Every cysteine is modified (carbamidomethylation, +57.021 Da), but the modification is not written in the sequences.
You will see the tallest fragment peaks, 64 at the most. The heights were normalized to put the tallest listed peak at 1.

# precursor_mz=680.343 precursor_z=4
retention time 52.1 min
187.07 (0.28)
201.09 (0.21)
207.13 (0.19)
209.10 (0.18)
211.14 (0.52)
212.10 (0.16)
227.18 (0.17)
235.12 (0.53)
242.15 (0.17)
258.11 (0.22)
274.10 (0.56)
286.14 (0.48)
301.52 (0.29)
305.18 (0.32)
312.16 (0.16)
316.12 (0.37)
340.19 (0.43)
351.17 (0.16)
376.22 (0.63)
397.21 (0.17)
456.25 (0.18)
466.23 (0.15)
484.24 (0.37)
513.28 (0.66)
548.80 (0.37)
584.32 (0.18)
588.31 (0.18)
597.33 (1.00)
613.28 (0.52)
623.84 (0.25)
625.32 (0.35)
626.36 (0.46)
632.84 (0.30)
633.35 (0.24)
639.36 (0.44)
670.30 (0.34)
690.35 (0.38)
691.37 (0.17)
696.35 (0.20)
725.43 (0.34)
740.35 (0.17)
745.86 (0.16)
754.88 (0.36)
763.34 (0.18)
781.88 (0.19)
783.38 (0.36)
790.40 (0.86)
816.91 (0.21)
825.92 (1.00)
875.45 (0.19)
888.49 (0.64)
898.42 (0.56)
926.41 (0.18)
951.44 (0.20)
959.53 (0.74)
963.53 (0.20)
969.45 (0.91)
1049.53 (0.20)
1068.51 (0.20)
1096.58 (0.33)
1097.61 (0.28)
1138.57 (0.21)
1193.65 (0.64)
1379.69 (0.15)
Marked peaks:
y16++	825.92
y11++	597.33
b10	969.45
y15++	790.40
y9	959.53
y5	513.28
y8	888.49
y11	1193.65
y4	376.22
b9	898.42
b3	274.10
int. PH	235.12
b6	613.28
int. PI	211.14
int. GLD	286.14
y6	626.36
int. PIE	340.19
y13++	690.35
int. AED	316.12
y10++	548.80
b5	484.24
y14++	754.88
b8	783.38
int. PIEGLD	625.32
y7	725.43
b7	670.30
y10	1096.58
y3	305.18
y12++	632.84
int. EG	187.07
y12-H2O++	623.84
int. AE	201.09
y16-H2O++	816.91
b11	1068.51
b10-H2O	951.44
int. PH-CO	207.13
y15-NH3++	781.88
y17++	875.45
int. HA	209.10
y11-H2O++	588.31
int. AVA	242.15
y14-H2O++	745.86
y13	1379.69
b5-H2O	466.23
Ranked matches:
1. TGDPIEGLDAVAAEDAPHAYVLHAGTK - almost certain
Theoretical neutral mass: 2717.3297 Da
Share of listed intensity explained: 81%
Source protein: Phosphoribosylamine--glycine ligase (purD, A0ABY6IAW5)
Location: 335-361
Precursor neutral mass: 2717.343 Da
Residues whose order the peaks leave open: T1-D3, P4-I5, G25-K27

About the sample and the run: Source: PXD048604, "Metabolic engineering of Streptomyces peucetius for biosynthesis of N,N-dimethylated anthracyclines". The sample derives from Streptomyces peucetius subsp. caesius. Peptides were generated by digestion with trypsin. Acquisition: HCD on Q Exactive HF.